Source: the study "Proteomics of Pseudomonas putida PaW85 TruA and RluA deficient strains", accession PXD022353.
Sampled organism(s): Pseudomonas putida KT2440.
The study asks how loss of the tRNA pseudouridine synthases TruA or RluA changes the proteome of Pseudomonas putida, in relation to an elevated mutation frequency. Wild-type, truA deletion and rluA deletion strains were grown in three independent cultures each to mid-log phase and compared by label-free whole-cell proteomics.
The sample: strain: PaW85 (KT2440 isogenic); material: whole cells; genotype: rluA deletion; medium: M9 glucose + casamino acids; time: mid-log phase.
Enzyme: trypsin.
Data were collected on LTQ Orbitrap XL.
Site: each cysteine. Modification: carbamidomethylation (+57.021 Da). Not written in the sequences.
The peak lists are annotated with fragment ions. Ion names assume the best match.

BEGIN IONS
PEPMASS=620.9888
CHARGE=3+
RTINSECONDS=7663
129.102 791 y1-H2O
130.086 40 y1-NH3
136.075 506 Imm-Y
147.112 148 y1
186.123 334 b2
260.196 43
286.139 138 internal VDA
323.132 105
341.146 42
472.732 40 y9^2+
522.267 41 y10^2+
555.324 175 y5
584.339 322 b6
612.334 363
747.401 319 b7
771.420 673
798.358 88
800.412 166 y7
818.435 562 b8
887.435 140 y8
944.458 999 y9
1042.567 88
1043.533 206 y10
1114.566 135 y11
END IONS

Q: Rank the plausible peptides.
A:
#1 GKVDALYAVGSNMTHAVK (99%)

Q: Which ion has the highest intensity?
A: The m/z 944.458 peak is y9, meaning the last 9 residues (GSNMTHAVK), charge 1+.